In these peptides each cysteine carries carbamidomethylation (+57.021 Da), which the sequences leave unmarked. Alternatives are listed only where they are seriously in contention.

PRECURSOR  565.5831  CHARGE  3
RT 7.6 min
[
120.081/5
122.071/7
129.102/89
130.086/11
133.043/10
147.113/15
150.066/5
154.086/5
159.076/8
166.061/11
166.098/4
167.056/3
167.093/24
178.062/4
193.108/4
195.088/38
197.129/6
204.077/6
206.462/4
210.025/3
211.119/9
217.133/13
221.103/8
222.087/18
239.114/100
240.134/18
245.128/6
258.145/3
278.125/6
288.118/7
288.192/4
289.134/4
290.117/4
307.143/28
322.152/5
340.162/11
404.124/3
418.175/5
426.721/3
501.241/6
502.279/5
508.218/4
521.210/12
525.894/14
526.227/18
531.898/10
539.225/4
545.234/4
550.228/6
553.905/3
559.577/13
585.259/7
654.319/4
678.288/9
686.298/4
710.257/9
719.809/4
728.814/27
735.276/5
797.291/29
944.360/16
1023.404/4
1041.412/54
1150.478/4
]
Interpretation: THTGEKPFSCNECK - 99%
Formula: C69H107N21O25S2; Precursor error: +5.1 ppm; Protein: Zinc finger protein 840 (ZNF840P, A6NDX5); Species: Homo sapiens; Neutral mass: 1693.727 Da
Ion assignments:
| m/z | ion |
|---|---|
| 120.081 | imm. F |
| 129.102 | y1-18 |
| 130.086 | y1-17 |
| 133.043 | imm. C(cam) |
| 147.113 | y1 |
| 159.076 | internal-TG |
| 211.119 | a2 |
| 217.133 | internal-PF-28 |
| 221.103 | b2-18 |
| 239.114 | b2 |
| 240.134 | internal-EK-18 |
| 245.128 | internal-PF |
| 258.145 | internal-EK |
| 288.118 | internal-TGE |
| 289.134 | y2-18 |
| 290.117 | y2-17 |
| 307.143 | y2 |
| 322.152 | b3-18 |
| 340.162 | b3 |
| 404.124 | internal-CNE |
| 418.175 | y3-18 |
| 508.218 | b5-18 |
| 521.210 | y8(2+) |
| 526.227 | b5 |
| 531.898 | y13(3+) |
| 550.228 | y4 |
| 559.577 | precursor-18(3+) |
| 585.259 | y9(2+) |
| 654.319 | b6 |
| 678.288 | y11(2+) |
| 710.257 | y5 |
| 719.809 | y12-18(2+) |
| 728.814 | y12(2+) |
| 735.276 | internal-PFSCNE |
| 797.291 | y6 |
| 944.360 | y7 |
| 1023.404 | y8-18 |
| 1041.412 | y8 |

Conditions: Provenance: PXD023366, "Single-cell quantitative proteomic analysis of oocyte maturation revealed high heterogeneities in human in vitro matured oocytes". Taxon: Homo sapiens. The sample: material: oocyte (single cell); time: germinal vesicle stage; treatment: none (immature). The peptides result from digestion with trypsin. Instrument and fragmentation method: Q Exactive HF, HCD.